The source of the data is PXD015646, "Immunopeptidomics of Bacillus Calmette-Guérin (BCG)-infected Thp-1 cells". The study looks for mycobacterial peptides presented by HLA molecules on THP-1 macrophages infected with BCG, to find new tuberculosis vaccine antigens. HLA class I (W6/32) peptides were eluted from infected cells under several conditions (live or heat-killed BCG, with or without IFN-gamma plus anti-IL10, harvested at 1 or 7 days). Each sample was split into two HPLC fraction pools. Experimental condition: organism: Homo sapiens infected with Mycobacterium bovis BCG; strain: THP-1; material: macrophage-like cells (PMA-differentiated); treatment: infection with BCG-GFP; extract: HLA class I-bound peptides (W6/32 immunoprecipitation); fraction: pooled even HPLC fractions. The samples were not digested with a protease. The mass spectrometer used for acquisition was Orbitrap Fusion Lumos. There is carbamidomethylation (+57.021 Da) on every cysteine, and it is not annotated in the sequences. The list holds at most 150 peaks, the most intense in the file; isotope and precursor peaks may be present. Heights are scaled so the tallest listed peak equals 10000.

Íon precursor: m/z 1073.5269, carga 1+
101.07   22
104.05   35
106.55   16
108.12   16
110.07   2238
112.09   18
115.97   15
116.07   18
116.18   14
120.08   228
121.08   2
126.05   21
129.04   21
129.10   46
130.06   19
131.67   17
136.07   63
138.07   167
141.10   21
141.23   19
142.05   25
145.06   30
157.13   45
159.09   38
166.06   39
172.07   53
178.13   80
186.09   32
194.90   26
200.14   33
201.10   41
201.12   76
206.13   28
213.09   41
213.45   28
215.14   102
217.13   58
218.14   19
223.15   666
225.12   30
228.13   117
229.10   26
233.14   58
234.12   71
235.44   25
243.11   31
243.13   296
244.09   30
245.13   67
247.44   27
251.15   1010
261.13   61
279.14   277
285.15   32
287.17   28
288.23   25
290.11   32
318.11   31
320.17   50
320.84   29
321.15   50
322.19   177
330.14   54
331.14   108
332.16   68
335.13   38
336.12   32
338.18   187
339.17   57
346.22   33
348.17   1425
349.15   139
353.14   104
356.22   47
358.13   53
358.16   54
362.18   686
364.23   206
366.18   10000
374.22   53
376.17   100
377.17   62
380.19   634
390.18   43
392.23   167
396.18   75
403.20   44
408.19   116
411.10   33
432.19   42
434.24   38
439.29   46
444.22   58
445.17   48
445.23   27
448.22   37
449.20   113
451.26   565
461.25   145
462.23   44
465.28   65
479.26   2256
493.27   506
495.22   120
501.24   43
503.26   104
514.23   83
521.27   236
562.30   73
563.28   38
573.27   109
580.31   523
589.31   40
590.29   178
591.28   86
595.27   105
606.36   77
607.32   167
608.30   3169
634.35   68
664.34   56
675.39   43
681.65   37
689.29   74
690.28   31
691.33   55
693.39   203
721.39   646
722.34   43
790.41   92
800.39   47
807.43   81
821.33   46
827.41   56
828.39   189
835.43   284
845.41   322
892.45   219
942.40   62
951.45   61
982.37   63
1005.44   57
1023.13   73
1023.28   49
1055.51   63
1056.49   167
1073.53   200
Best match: DLHIELNGY - firm
Modified residues: none | Formula: C48H72N12O16 | Order not shown by the fragments: D1-L2
Peak labels:
mz,ion
110.07,immonium H
136.07,immonium Y
172.07,int(NG)
200.14,int(LN-CO)
201.12,a2
215.14,int(IE-CO)
223.15,int(LH-CO)
225.12,int(IE-H2O)
228.13,int(LN)
243.13,int(IE)
251.15,int(LH)
285.15,int(LNG)
335.13,y3-H2O
338.18,a3
353.14,y3
356.22,int(IEL)
362.18,int(HIE-H2O)
364.23,int(LHI)
366.18,b3
380.19,int(HIE)
448.22,y4-H2O
449.20,y4-NH3
451.26,a4
461.25,b4-H2O
479.26,b4
493.27,int(LHIE)
580.31,a5
590.29,b5-H2O
595.27,y5
608.30,b5
691.33,y6-NH3
693.39,a6
721.39,b6
807.43,a7
827.41,y7-H2O
828.39,y7-NH3
835.43,b7
845.41,y7
892.45,b8
1055.51,parent-H2O
1056.49,parent-NH3
1073.53,parent